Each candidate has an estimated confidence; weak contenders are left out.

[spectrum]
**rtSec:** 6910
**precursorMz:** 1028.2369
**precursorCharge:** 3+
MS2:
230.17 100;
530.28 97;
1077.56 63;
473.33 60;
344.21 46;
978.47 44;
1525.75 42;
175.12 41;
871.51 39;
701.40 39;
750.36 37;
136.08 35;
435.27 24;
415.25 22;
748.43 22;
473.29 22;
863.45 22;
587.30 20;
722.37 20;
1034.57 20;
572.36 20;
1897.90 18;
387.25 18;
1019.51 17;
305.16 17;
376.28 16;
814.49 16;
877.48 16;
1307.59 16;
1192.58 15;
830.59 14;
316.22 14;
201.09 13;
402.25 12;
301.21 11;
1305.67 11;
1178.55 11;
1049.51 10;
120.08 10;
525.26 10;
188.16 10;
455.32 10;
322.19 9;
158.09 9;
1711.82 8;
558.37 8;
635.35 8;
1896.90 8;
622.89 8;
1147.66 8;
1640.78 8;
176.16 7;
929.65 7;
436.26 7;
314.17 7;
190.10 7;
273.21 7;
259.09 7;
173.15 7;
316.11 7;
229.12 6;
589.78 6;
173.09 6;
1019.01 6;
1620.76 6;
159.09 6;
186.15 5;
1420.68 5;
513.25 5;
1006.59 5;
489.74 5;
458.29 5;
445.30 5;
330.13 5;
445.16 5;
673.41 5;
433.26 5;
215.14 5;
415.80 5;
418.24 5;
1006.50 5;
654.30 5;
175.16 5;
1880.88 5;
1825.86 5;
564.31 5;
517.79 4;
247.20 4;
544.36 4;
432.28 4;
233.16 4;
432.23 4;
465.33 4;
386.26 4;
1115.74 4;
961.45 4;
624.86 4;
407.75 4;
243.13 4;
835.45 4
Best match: (tmt)-ATAVELGYLTAEQFDEWVK(tmt)PK(tmt) [secure]
Mass error: -3.5 ppm
Bonds covered: 15 of 20
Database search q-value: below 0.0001
Order not fixed by the main ion series: T10-D15
Explained peaks: 376.28 = y1; 473.33 = y2; 830.59 = y3; 415.80 = y3^2+; 929.65 = y4; 465.33 = y4^2+; 1115.74 = y5; 558.37 = y5^2+; 622.89 = y6^2+; 301.21 = b1; 402.25 = b2; 473.29 = b3; 572.36 = b4; 701.40 = b5; 814.49 = b6; 871.51 = b7; 1034.57 = b8; 1147.66 = b9; 455.32 = y2-18; 273.21 = a1; 445.30 = a3; 544.36 = a4; 673.41 = a5; 120.08 = immonium F; 136.08 = immonium Y; 159.09 = immonium W; 230.17 = tag ion
Probable co-eluting peptide: (tmt)-NADGYIDAEELAEIFR/2 at m/z 1028.01, with 175.12 = y1; 322.19 = y2; 415.25 = b2; 435.27 = y3; 530.28 = b3; 564.31 = y4; 587.30 = b4; 635.35 = y5; 748.43 = y6; 750.36 = b5; 863.45 = b6; 877.48 = y7; 978.47 = b7; 1049.51 = b8; 1077.56 = y9; 1178.55 = b9; 1192.58 = y10; 1305.67 = y11; 1307.59 = b10; 1420.68 = b11; 1525.75 = y13; 1620.76 = b13; 1640.78 = y14; 1711.82 = y15

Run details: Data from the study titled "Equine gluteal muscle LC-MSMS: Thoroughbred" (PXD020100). organism=Equus caballus. The sample was digested using trypsin. Note that the instrument was Q Exactive HF.